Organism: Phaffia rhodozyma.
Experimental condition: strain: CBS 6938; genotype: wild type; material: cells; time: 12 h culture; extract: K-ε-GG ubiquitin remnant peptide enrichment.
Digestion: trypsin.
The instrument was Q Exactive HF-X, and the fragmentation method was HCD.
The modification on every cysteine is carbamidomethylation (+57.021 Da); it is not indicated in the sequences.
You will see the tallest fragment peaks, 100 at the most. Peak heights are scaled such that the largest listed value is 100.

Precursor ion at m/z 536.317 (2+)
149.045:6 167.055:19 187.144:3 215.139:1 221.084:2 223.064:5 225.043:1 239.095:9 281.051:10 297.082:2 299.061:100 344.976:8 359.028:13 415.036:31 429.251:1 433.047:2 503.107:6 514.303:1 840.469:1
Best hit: TITLNTRPR
Confidence in the match: toss-up, 60%
Alternative assignments: something else [toss-up, 40%]
Measured neutral mass: 1070.619 Da
Peak annotations: y7++ = 429.251 | b2+ = 215.139 | y7-NH3+ = 840.469 | a2+ = 187.144